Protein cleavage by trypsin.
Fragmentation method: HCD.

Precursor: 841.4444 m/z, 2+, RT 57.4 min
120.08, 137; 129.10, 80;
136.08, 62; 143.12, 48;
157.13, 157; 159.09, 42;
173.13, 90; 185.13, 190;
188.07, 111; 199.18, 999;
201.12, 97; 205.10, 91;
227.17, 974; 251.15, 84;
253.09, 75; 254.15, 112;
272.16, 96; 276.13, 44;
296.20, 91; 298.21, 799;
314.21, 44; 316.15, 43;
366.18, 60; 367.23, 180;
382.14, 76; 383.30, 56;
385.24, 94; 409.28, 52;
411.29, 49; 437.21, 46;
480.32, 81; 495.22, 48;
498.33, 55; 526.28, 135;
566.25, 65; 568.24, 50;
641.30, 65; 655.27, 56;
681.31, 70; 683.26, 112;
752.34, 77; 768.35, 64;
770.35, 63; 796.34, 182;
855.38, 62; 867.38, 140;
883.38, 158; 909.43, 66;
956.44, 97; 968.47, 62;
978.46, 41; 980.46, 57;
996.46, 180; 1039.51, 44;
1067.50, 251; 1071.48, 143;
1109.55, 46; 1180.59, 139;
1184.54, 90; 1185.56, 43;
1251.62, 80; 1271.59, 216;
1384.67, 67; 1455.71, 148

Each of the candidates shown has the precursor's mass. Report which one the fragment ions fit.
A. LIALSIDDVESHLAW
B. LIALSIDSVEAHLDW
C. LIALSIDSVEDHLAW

LIALSIDSVEDHLAW, listed as C. b and y ions matched: 13 for A, 13 for B and 15 for C.

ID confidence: 99%
Assignments: y1+ (205.10) | y2+ (276.13) | y4+ (526.28) | y5+ (641.30) | y6+ (770.35) | y8+ (956.44) | y9+ (1071.48) | y10+ (1184.54) | y11+ (1271.59) | y12+ (1384.67) | y13+ (1455.71) | b2+ (227.17) | b3+ (298.21) | b4+ (411.29) | b5+ (498.33) | b5-H2O+ (480.32) | a2+ (199.18) | a4+ (383.30) | int IA-CO (157.13) | int LS-CO (173.13) | int IA (185.13) | int LS (201.12) | int HL (251.15) | int DH (253.09) | int ALS-H2O (254.15) | int ALS (272.16) | int LSI-H2O (296.20) | int LSI (314.21) | int SID (316.15) | int DHL (366.18) | int EDH (382.14) | int IALS (385.24) | int DHLA (437.21) | int EDHL (495.22) | immonium W (159.09)